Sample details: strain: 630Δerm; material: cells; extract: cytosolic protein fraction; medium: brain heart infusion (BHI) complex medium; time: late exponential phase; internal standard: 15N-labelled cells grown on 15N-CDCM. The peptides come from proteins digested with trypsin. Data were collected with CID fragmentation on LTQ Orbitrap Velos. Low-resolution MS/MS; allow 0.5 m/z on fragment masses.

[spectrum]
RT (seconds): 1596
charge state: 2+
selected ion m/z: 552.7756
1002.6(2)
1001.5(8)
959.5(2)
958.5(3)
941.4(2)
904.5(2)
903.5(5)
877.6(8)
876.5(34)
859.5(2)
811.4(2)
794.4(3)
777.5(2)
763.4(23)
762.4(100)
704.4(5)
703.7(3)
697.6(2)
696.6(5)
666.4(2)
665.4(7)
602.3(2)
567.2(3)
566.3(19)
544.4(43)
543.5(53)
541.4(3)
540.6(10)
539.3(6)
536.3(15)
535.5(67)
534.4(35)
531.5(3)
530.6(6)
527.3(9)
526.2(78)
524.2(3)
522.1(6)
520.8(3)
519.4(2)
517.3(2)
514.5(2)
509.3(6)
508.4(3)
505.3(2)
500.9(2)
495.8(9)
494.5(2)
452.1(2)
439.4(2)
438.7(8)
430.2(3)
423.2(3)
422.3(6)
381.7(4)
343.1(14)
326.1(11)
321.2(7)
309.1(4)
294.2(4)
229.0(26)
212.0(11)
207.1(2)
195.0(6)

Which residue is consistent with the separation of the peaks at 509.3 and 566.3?
It works out to 57.0, which fits glycine (G) (residue mass 57.0).

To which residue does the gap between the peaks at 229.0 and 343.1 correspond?
Gap 114.1: asparagine (N), residue mass 114.0.

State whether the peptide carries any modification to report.
None.

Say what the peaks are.
ion	m/z
y2	294.2
y5	509.3
y6	566.3
y8	762.4
y8(2+)	381.7
y9	876.5
y9(2+)	438.7
y10(2+)	495.8
b2	229.0
b3	343.1
b5	539.3
b9	811.4
b10	958.5
y9-17	859.5
b2-17	212.0
b3-17	326.1
b9-17	794.4
b10-17	941.4
prec-18(2+)	543.5
y6+i	567.2
y8+i	763.4
y9+i	877.6

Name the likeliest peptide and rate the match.
* NNNPVGSGAFK (99%)

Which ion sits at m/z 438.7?
The signal at m/z 438.7 corresponds to y9(2+), namely the last 9 residues (NPVGSGAFK), charge 2+.

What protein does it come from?
ABC-type transport system, oligopeptide-family solute-binding protein (appA, Q183A6), residues 191 to 201.

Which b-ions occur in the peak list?
b2, b3, b5, b9 and b10.

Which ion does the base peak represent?
m/z 762.4, ion y8, the last 8 residues (PVGSGAFK), charge 1+.